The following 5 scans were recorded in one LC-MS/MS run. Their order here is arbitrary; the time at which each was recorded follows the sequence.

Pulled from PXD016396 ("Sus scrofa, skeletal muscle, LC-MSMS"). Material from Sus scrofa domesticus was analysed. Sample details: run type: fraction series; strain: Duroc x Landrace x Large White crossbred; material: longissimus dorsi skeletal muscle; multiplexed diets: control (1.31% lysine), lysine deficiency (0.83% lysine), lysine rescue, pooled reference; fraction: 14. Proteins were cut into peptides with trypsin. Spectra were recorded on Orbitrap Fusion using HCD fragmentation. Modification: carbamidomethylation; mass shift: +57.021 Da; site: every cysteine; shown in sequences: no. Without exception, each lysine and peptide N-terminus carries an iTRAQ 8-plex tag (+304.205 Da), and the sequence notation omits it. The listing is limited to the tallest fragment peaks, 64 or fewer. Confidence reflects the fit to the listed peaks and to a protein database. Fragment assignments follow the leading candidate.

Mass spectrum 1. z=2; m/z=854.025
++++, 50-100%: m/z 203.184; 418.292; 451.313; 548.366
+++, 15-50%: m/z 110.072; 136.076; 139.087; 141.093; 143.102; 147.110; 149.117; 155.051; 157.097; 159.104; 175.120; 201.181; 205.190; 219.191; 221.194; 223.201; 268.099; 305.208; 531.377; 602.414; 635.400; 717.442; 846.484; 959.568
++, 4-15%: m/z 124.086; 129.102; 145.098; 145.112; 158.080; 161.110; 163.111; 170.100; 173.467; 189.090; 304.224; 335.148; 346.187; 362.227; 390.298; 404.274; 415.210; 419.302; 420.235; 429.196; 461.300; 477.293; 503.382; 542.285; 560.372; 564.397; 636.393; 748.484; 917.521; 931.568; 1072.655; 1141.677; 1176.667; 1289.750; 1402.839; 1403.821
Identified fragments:
mz,ion
390.298,a1+
418.292,b1+
429.196,LADE internal
451.313,y1+
503.382,a2+
531.377,b2+
548.366,y2+
602.414,b3+
635.400,y3+
717.442,b4+
748.484,y4+
846.484,b5+
931.568,a6+
959.568,b6+
1072.655,b7+
1141.677,b8-H2O+
1176.667,y8+
1289.750,y9+
Peptide: LLADELISPK
Match confidence: 0.99
Close rivals: none in contention
Elution time: 58.0 minutes

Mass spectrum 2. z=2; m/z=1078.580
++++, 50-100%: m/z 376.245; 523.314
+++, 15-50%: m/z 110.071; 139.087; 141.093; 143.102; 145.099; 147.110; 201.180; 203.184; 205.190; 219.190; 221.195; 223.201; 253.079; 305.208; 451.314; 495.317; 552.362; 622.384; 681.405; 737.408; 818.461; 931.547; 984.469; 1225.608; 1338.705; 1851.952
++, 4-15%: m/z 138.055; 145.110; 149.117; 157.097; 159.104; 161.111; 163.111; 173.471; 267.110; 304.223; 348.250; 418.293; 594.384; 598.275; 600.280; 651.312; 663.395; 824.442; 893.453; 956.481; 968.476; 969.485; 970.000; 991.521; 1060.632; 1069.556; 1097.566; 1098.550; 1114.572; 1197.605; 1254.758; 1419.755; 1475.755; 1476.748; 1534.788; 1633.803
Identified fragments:
mz,ion
110.071,H immonium
267.110,HE internal
348.250,a1+
376.245,b1+
451.314,y1+
495.317,a2+
523.314,b2+
552.362,y2+
594.384,a3+
622.384,b3+
663.395,y3-H2O+
681.405,y3+
737.408,b4+
818.461,y4+
824.442,b5+
931.547,y5+
956.481,a6+
984.469,b6+
1069.556,a7+
1097.566,b7+
1225.608,b8+
1338.705,b9+
1419.755,y9+
1475.755,b10+
1476.748,b10+ isotope
1534.788,y10+
Peptide: AFVDSCLQLHETK
Match confidence: 0.99
Close rivals: none in contention
Elution time: 45.3 minutes

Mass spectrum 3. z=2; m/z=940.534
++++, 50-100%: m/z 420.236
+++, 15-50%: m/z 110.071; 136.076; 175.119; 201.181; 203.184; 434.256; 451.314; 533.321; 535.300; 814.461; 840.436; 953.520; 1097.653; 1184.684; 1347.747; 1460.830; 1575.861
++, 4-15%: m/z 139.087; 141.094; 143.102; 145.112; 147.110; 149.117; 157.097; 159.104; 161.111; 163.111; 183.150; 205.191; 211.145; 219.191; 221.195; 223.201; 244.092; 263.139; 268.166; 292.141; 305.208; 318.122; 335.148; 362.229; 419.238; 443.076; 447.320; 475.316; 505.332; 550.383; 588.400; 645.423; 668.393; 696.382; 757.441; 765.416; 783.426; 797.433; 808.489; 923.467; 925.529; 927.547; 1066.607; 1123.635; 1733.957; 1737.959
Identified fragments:
mz,ion
136.076,Y immonium
175.119,y1+
183.150,PL-CO internal
211.145,PL internal
268.166,IGP internal
318.122,y2-NH3+
335.148,y2+
420.236,b1+
505.332,a2+
533.321,b2+
668.393,a3+
696.382,b3+
757.441,y6+
765.416,b4-H2O+
783.426,b4+
797.433,y7-NH3+
814.461,y7+
840.436,b5+
925.529,a6+
927.547,y8+
953.520,b6+
1066.607,b7+
1097.653,y10+
1123.635,b8+
1184.684,y11+
1347.747,y12+
1460.830,y13+
Peptide: DLYSGLIGPLIVCR
Match confidence: 0.99
Close rivals: none in contention
Elution time: 66.1 minutes

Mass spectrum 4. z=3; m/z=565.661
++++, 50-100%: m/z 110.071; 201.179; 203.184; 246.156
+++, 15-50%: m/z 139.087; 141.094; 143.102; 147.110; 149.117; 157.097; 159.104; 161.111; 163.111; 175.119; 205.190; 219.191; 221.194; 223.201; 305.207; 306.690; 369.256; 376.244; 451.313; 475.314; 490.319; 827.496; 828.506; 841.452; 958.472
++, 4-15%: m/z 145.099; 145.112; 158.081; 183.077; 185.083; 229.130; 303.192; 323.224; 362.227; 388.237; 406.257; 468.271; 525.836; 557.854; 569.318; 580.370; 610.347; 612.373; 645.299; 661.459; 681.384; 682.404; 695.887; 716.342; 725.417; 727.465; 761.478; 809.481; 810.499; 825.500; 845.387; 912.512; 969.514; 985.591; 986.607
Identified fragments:
mz,ion
110.071,H immonium
175.119,y1+
229.130,y2-NH3+
246.156,y2+
369.256,b1++
490.319,b3++
525.836,b4++
645.299,y5+
716.342,y6+
725.417,b7++
845.387,y7+
958.472,y8+
Peptide: KIEAHFDAR
Match confidence: 0.99
Close rivals: none in contention
Elution time: 28.3 minutes

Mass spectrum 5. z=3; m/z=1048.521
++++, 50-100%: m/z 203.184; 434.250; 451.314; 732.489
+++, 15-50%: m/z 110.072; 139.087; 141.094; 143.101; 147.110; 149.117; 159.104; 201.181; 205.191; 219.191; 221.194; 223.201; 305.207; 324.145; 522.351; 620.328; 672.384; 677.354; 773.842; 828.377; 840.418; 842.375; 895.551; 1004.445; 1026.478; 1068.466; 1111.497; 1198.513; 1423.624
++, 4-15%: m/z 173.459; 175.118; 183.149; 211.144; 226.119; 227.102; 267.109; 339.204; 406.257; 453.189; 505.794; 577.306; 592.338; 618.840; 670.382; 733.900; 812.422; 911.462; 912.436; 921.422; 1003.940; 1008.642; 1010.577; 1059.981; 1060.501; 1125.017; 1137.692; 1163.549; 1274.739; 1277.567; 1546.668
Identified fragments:
mz,ion
110.072,H immonium
183.149,PI-CO internal
211.144,PI internal
267.109,HE internal
324.145,HW internal
406.257,a1+
434.250,b1+
451.314,y1+
453.189,WHE internal
522.351,y2+
592.338,a2+
620.328,b2+
677.354,b3+
732.489,y4+
773.842,b11++
812.422,a4+
840.418,b4+
842.375,b12++
895.551,y5+
911.462,b5+
1003.940,b14++
1004.445,b14++ isotope
1008.642,y6+
1026.478,b6+
1068.466,b15++
1125.017,b16++
1137.692,y7+
1163.549,b7+
1274.739,y8+
1277.567,b8+
1546.668,b11+
Peptide: EWGYADHNGPDHWHELYPIAK
Match confidence: 0.99
Close rivals: none in contention
Elution time: 52.1 minutes